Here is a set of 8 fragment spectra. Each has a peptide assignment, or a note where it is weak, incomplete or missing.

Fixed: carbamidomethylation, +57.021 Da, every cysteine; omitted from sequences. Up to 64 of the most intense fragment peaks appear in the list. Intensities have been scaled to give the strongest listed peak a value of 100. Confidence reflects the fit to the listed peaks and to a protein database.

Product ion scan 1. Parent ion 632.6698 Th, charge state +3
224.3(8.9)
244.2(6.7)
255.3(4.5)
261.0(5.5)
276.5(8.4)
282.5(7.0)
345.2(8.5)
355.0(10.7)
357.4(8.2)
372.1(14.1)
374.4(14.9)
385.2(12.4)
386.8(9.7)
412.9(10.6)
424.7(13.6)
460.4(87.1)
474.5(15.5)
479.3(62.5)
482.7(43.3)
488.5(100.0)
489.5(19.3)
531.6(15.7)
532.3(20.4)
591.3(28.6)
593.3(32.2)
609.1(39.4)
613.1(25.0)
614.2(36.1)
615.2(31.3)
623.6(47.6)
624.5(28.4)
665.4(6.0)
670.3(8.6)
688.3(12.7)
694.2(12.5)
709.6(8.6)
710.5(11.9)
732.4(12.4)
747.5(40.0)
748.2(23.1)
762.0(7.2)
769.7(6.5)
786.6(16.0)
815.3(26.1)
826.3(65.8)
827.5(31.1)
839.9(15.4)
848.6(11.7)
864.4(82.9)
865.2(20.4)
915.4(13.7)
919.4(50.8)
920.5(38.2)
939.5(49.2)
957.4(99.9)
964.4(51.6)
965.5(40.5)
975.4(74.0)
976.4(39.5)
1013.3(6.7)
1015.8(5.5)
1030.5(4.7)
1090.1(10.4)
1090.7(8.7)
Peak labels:
* 372.1 = y(3)
* 244.2 = y(4)^2
* 747.5 = y(6)
* 374.4 = y(6)^2
* 957.4 = y(8)
* 479.3 = y(8)^2
* 688.3 = y(12)^2
* 786.6 = y(14)^2
* 815.3 = y(15)^2
* 864.4 = y(16)^2
* 609.1 = y(17)^3
* 826.3 = b(9)
* 939.5 = b(10)
* 623.6 = b(13)^2
* 827.5 = b(9) iso1
Best hit: APVGPVTM[Oxidation]GLPLPM[Dioxidation]DPKK
How sure: 85%
Theoretical neutral mass: 1894.9896 Da
Share of listed intensity explained: 36%
Measured neutral mass: 1894.988 Da

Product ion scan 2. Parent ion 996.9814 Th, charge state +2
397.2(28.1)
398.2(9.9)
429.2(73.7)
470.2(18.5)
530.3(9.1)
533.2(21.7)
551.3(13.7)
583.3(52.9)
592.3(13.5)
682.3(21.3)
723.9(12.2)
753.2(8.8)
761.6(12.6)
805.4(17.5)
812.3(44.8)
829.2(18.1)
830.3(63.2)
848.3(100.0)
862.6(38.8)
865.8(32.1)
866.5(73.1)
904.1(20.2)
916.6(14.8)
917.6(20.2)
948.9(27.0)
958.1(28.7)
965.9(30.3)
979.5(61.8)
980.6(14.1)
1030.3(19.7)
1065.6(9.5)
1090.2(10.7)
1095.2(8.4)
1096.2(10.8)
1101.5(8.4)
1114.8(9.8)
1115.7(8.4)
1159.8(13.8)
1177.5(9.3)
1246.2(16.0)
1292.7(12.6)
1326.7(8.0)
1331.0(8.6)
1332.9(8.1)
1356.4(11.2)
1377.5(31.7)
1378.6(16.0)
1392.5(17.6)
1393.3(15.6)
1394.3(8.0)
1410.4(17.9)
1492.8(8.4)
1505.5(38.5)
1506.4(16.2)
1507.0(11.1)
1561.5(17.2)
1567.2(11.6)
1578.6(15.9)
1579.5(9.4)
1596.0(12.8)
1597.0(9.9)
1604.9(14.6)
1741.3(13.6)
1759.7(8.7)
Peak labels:
* 397.2 = y(3)
* 583.3 = y(5)
* 682.3 = y(6)
* 829.2 = y(7)
* 916.6 = y(8)
* 1030.3 = y(9)
* 1377.5 = y(11)
* 1505.5 = y(12)
* 753.2 = y(12)^2
* 1604.9 = y(13)
* 904.1 = y(15)^2
* 1410.4 = b(12)
* 1759.7 = b(15)
* 812.3 = y(7)-NH3
* 470.2 = b(5)-H2O
* 1392.5 = b(12)-H2O
* 1578.6 = b(14)-H2O
* 398.2 = y(3) iso1
* 1378.6 = y(11) iso1
* 1506.4 = y(12) iso1
* 1579.5 = b(14)-H2O iso1
Best hit: SVTTVQW[Dioxidation]ENSFVSVYSK
How sure: 90%
Theoretical neutral mass: 1991.9476 Da
Share of listed intensity explained: 32%
Measured neutral mass: 1991.948 Da

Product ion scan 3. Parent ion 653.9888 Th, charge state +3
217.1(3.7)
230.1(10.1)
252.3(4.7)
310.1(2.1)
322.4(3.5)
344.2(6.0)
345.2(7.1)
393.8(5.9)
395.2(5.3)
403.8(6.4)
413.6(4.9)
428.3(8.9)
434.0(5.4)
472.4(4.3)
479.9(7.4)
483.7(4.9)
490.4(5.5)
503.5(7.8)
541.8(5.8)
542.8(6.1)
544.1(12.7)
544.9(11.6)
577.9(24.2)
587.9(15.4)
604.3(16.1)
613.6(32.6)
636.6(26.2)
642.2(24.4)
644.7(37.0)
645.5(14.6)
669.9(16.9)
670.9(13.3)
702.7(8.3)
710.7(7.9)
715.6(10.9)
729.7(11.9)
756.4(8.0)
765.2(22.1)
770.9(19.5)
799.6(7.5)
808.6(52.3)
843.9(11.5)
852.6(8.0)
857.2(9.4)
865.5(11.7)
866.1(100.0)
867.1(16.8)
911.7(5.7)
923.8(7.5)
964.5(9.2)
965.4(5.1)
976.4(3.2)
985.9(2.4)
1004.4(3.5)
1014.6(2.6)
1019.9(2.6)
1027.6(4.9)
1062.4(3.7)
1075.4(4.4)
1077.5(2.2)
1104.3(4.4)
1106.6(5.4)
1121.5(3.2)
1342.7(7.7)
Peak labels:
* 503.5 = y(4)
* 252.3 = y(4)^2
* 715.6 = y(6)
* 613.6 = y(11)^2
* 669.9 = y(12)^2
* 765.2 = y(13)^2
* 808.6 = y(14)^2
* 866.1 = y(15)^2
* 923.8 = y(16)^2
* 230.1 = b(2)
* 345.2 = b(3)
* 729.7 = b(13)^2
* 857.2 = y(15)-H2O^2
* 1004.4 = b(9)-NH3
* 577.9 = y(10)^2 or y(15)^3
* 604.3 = y(11)-H2O^2 or b(5)-H2O
* 756.4 = y(13)-NH3^2 or y(13)-H2O^2
Best hit: NDDSW[Trp->Kynurenin]LASQHSLVSQLR
How sure: 90%
Theoretical neutral mass: 1958.9446 Da
Share of listed intensity explained: 46%
Measured neutral mass: 1958.945 Da

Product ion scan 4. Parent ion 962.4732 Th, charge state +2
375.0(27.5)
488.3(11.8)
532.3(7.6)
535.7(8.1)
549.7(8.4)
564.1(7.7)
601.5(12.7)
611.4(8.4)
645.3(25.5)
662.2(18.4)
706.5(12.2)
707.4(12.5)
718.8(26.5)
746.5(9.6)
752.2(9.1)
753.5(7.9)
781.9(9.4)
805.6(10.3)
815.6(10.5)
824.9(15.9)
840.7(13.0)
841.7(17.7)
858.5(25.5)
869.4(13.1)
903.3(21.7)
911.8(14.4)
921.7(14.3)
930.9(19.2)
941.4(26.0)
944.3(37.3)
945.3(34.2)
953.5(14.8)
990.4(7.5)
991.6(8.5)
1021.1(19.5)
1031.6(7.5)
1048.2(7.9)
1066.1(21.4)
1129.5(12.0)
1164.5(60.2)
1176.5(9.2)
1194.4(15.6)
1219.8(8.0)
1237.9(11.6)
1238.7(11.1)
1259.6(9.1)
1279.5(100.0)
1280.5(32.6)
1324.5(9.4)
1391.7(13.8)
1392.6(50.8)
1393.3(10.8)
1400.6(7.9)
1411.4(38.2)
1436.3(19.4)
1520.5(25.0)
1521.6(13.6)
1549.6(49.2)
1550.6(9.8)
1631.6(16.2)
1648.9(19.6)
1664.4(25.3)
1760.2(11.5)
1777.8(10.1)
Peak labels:
* 375.0 = y(3)
* 488.3 = y(4)
* 601.5 = y(5)
* 858.5 = y(7)
* 1164.5 = y(9)
* 1279.5 = y(10)
* 1392.6 = y(11)
* 1520.5 = y(12)
* 1648.9 = y(13)
* 824.9 = y(13)^2
* 532.3 = b(4)
* 645.3 = b(5)
* 903.3 = b(7)
* 1194.4 = b(9)
* 1436.3 = b(11)
* 1549.6 = b(12)
* 1777.8 = b(14)
* 1631.6 = y(13)-NH3
* 1048.2 = b(8)-H2O
* 1176.5 = b(9)-H2O
* 953.5 = precursor-H2O^2
* 1280.5 = y(10) iso1
* 1521.6 = y(12) iso1
* 1550.6 = b(12) iso1
Best hit: M[Oxidation]QQQLDE[Methyl]YQELLDIK
How sure: 90%
Theoretical neutral mass: 1922.9295 Da
Share of listed intensity explained: 51%
Measured neutral mass: 1922.932 Da

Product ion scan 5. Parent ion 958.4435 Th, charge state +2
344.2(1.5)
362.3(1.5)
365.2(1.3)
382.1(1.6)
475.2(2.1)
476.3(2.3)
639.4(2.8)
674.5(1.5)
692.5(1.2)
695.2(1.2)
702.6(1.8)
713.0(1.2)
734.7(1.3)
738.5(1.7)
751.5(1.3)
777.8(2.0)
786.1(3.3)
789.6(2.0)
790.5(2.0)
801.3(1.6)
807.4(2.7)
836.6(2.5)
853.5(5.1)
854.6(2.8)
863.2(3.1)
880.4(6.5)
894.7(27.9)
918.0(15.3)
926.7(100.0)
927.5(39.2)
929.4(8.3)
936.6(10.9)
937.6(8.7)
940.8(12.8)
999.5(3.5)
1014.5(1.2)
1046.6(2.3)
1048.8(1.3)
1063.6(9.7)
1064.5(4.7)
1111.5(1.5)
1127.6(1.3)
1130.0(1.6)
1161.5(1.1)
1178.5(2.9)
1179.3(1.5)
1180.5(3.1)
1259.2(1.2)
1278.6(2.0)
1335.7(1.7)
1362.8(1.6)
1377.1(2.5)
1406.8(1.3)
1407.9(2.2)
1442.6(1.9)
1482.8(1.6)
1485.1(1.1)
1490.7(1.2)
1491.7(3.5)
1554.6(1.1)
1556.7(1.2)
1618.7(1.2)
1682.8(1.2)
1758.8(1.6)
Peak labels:
* 475.2 = y(4)
* 1063.6 = y(9)
* 1178.5 = y(10)
* 639.4 = b(5)
* 853.5 = b(7)
* 777.8 = b(13)^2
* 789.6 = y(7)-NH3
* 1046.6 = y(9)-NH3
* 854.6 = b(7) iso1
* 1064.5 = y(9) iso1
Best hit: M[Dioxidation]SMKEVDEQM[Oxidation]LAIQSK
How sure: 25%
Runners-up: MSM[Dioxidation]KEVDEQM[Oxidation]LAIQSK (prob. 15%)
Measured neutral mass: 1914.872 Da

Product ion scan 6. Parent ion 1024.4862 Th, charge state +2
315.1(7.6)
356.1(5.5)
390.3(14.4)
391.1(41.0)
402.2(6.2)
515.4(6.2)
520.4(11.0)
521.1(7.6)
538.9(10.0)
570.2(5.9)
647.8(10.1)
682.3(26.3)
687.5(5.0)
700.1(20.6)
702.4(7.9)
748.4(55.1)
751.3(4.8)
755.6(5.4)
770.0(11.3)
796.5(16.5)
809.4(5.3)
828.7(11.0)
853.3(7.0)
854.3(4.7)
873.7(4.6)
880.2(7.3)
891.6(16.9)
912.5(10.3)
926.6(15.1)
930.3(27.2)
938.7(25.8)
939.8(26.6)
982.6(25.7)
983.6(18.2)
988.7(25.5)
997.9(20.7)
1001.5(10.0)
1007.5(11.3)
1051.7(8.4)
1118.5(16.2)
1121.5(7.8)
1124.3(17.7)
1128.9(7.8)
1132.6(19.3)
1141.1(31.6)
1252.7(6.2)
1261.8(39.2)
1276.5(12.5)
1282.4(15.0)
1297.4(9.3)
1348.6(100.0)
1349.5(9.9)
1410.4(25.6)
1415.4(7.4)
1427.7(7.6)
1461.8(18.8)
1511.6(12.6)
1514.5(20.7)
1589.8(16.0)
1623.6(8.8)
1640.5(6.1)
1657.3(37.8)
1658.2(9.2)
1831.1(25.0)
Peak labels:
* 391.1 = y(3)
* 520.4 = y(4)
* 748.4 = y(6)
* 891.6 = y(7)
* 1132.6 = y(9)
* 1261.8 = y(10)
* 1348.6 = y(11)
* 1461.8 = y(12)
* 1589.8 = y(13)
* 570.2 = b(5)-NH3
* 682.3 = b(6)-H2O
* 1001.5 = y(8)-H2O or a(9)
* 1349.5 = y(11) iso1
Best hit: ELESQISELQE[Methyl]DLESER
How sure: 45%
Runners-up: ELESQISE[Methyl]LQEDLESER (prob. 40%)
Measured neutral mass: 2046.958 Da

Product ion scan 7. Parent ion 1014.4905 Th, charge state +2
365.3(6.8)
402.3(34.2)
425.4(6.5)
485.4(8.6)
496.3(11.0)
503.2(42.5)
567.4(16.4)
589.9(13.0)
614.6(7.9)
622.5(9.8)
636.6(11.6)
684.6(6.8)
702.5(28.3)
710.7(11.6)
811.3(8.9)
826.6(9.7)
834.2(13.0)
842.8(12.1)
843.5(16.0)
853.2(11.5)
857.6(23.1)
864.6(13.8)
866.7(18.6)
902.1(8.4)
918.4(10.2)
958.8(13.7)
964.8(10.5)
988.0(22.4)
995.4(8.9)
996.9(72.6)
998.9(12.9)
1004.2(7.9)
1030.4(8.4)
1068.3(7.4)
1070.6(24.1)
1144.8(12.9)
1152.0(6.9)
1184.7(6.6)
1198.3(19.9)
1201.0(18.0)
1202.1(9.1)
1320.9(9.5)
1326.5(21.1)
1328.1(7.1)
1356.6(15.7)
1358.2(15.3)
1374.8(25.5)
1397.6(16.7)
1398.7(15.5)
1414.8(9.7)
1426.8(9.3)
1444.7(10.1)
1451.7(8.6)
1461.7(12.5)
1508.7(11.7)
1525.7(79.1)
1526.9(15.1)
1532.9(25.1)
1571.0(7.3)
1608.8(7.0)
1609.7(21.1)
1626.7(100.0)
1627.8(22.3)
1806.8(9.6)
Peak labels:
* 402.3 = y(4)
* 503.2 = y(5)
* 702.5 = y(7)
* 958.8 = y(9)
* 1374.8 = y(14)
* 1461.7 = y(15)
* 1532.9 = y(16)
* 866.7 = y(18)^2
* 425.4 = b(4)
* 496.3 = b(5)
* 567.4 = b(6)
* 1070.6 = b(12)
* 1326.5 = b(14)
* 1397.6 = b(15)
* 1525.7 = b(16)
* 1626.7 = b(17)
* 614.6 = y(6)-NH3
* 684.6 = y(7)-H2O
* 1356.6 = y(14)-H2O
* 1444.7 = y(15)-NH3
* 811.3 = b(9)-NH3
* 995.4 = b(11)-H2O
* 1508.7 = b(16)-NH3
* 1608.8 = b(17)-H2O
* 1609.7 = b(17)-NH3
* 1806.8 = b(19)-H2O
* 1398.7 = b(15) iso1
* 1526.9 = b(16) iso1
* 1627.8 = b(17) iso1
Best hit: [Delta:H(2)C(2)]-AAQQAASSSGQGQQAQTPTGK
How sure: 90%
Theoretical neutral mass: 2026.9668 Da
Share of listed intensity explained: 58%
Measured neutral mass: 2026.966 Da

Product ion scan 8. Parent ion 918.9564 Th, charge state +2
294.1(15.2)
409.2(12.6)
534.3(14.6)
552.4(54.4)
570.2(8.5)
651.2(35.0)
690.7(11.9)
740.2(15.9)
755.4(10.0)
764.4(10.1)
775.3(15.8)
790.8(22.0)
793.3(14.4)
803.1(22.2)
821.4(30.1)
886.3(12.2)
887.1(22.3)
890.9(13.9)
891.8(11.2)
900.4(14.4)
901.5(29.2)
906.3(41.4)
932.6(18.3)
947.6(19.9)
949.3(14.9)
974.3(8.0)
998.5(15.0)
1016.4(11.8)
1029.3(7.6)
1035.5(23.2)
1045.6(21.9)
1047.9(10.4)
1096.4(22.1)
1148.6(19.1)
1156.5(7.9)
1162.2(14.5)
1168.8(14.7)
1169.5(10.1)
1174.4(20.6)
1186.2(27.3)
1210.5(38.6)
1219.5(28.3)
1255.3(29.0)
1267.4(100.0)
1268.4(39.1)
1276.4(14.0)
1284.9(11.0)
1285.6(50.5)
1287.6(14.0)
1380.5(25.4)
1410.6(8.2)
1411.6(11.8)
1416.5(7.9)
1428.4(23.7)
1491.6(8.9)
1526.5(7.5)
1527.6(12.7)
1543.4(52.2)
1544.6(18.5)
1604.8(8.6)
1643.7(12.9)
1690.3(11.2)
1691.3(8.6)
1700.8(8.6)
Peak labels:
* 294.1 = y(2)
* 409.2 = y(3)
* 651.2 = y(5)
* 764.4 = y(6)
* 821.4 = y(7)
* 949.3 = y(8)
* 1096.4 = y(9)
* 1210.5 = y(10)
* 1267.4 = y(11)
* 1380.5 = y(12)
* 690.7 = y(12)^2
* 755.4 = y(13)^2
* 790.8 = y(14)^2
* 570.2 = b(5)
* 1016.4 = b(9)
* 1285.6 = b(12)
* 1428.4 = b(13)
* 1543.4 = b(14)
* 1491.6 = y(13)-H2O
* 1169.5 = b(11)-NH3
* 1410.6 = b(13)-H2O
* 1411.6 = b(13)-NH3
* 1526.5 = b(14)-NH3
* 552.4 = y(4) or b(5)-H2O
* 1268.4 = y(11) iso1
* 1544.6 = b(14) iso1
Best hit: LE[Methyl]AELGNM[Oxidation]QGLVE[Methyl]DFK
How sure: 85%
Theoretical neutral mass: 1835.8975 Da
Share of listed intensity explained: 51%
Measured neutral mass: 1835.898 Da

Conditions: The sample was taken from Homo sapiens. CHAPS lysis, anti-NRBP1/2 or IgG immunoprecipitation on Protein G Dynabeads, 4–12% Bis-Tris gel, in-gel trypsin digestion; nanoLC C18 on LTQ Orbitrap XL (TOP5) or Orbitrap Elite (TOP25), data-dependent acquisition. The proteins underwent trypsin digestion. The fragment scans are low resolution (about ±0.5 m/z).